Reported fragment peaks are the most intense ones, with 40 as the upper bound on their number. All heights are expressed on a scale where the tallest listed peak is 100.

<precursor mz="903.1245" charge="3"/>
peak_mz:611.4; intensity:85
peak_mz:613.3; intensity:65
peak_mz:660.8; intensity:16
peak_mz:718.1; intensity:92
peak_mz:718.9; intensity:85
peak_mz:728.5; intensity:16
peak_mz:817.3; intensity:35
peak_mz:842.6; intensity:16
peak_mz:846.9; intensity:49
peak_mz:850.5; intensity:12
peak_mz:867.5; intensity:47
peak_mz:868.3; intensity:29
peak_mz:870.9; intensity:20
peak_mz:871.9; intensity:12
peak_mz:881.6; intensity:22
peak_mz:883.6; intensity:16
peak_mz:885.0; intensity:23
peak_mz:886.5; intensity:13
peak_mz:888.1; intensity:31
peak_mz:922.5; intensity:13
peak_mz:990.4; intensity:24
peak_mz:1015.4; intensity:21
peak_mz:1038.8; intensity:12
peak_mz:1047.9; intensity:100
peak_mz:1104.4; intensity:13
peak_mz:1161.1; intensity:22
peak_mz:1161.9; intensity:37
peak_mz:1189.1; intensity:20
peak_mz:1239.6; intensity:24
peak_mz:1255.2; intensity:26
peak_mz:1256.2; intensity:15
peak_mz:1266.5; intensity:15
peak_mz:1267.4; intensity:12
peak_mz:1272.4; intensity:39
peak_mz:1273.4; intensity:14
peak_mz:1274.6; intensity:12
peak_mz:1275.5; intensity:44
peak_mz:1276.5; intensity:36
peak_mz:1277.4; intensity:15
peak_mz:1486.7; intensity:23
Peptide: [+229.1629]-TSLSMK[+229.1629]DVDQETGEDLNPNR
P(correct): 0.99
Molecular formula: C106[13C]8H189N29[15N]2O42S | Mass error: -0.7 ppm | Protein match: ATP-dependent RNA helicase DHX8 (DHX8, Q14562) | Neutral mass: 2706.352 Da | Residues the ladder does not order: S2-D7, Q10-E11, T12-E14, P18-R20
Peak labels:
* 613.3 = y5
* 728.5 = y6
* 1015.4 = y9
* 1272.4 = y11
* 1486.7 = y13
* 1189.1 = y19++
* 611.4 = b7++
* 660.8 = b8++
* 846.9 = b11++
* 990.4 = b14++
* 1047.9 = b15++
* 1104.4 = b16++
* 1161.9 = b17++
* 1273.4 = y11 isotope

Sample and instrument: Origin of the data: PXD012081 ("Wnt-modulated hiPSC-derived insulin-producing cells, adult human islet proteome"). Sample origin: Homo sapiens. The sample: run type: fraction series; material: hiPSC-derived pancreatic endocrine cells and adult pancreatic islets (mixed in TMT pool); extract: basic pH reversed-phase peptide fraction. Digestion: trypsin. Spectra were recorded on Orbitrap Fusion using CID fragmentation. Fragment tolerance: 0.5 m/z.